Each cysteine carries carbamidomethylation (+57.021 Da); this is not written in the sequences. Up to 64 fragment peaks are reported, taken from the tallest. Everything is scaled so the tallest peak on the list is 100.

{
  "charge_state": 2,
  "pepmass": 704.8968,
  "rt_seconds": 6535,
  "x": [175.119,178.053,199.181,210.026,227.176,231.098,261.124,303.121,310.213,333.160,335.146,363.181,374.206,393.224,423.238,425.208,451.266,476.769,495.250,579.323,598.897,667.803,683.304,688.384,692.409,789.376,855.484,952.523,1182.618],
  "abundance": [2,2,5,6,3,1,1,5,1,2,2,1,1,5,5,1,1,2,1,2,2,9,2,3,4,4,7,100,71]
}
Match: LITEPYLQIYR (prob. 99%)
Calculated monoisotopic mass: 1407.7762 Da; Error: +2.0 ppm; Cleavages seen: 7 of 10; Taxon: Chlamydomonas reinhardtii; Measured neutral mass: 1407.779 Da; Order not fixed by the main ion series: T3-E4, I9-Y10
Annotation: y7 at 952.523 | y9 at 1182.618 | y6 at 855.484 | a2 at 199.181 | y5 at 692.409 | b2 at 227.176 | y4 at 579.323 | y1 at 175.119 | y7(2+) at 476.769 | PY internal at 261.124 | b3-H2O at 310.213 | y3 at 451.266 | TE internal at 231.098 | PYL internal at 374.206

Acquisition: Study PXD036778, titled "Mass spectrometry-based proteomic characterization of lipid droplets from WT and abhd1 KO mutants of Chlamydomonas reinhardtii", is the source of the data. The sample analysed here came from Chlamydomonas reinhardtii. Experimental condition: material: isolated lipid droplets; treatment: nitrogen starvation; genotype: abhd1-1 knockout. Cleavage enzyme: trypsin. The peptides were measured on Q Exactive HF.